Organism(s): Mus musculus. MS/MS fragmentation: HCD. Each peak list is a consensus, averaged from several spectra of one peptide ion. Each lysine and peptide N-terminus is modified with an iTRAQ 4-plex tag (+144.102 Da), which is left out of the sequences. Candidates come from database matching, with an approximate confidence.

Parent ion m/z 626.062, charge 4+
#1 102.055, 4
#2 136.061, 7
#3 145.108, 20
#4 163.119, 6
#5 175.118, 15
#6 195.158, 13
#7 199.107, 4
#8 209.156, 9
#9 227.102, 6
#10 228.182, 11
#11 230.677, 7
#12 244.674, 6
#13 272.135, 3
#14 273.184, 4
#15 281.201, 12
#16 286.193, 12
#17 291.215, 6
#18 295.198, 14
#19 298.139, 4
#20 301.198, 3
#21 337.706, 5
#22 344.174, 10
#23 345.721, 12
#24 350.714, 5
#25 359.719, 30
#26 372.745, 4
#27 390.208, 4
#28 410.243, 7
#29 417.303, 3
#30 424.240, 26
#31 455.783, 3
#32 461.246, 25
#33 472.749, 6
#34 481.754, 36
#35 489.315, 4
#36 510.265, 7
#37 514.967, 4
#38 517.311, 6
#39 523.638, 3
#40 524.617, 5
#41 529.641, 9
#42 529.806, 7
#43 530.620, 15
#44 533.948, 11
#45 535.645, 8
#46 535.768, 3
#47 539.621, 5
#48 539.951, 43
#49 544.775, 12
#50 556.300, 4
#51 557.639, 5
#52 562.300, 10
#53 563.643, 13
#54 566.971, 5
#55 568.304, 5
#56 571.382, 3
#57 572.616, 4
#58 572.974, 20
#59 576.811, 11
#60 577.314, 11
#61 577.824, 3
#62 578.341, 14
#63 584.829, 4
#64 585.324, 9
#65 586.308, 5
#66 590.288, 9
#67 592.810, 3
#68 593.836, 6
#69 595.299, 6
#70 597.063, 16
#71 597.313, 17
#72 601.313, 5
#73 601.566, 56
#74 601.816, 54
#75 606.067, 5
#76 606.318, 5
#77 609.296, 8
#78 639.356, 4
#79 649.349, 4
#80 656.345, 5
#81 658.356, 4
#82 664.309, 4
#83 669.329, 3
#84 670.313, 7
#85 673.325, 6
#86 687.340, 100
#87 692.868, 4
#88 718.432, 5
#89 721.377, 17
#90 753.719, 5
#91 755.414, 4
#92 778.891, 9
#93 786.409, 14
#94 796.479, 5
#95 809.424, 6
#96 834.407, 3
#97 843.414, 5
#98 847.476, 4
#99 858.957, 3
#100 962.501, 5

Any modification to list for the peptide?
Yes, namely phosphorylation on S8.

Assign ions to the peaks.
mz,ion
175.12,y1 +R
390.21,y3 +TN
461.25,y4 +A
590.29,y5 +E
687.34,y6 +P
344.17,y6^2
786.41,y7 +V
529.81,y8^2 +K
593.84,y9^2 +Q
658.36,y10^2 +E
417.30,b1 +K
209.16,b1^2
244.67,b2^2 +A
295.20,b3^2 +T
718.43,b4 +E
359.72,b4^2
847.48,b5 +E
424.24,b5^2
962.50,b6 +D
481.75,b6^2
510.27,b7^2 +G
572.62,b11^3
272.14,y2-NH3
669.33,y6-H2O
670.31,y6-NH3
584.83,y9-H2O^2
585.32,y9-NH3^2
649.35,y10-H2O^2
692.87,y11-H3PO4^2
721.38,y12-H3PO4^2
778.89,y13-H3PO4^2
843.41,y14-H3PO4^2
571.38,b3-H2O
286.19,b3-H2O^2
350.71,b4-H2O^2
472.75,b6-H2O^2
544.78,b8-H3PO4^2
609.30,b9-H3PO4^2
673.33,b10-H3PO4^2
809.42,b11-H3PO4^2
858.96,b12-H3PO4^2
601.57,p-H3PO4^4
834.41,p^3
199.11,internal PE-CO
227.10,internal PE
298.14,internal PEA
102.06,immonium E
145.11,cleaved tag
601.82,p-H3PO4^4 13C

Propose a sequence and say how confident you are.
KATEEDGS(ph)EQKVPEATNR, 0.99

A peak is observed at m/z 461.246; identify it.
The m/z 461.246 peak is y4, meaning the last 4 residues (ATNR), charge 1+.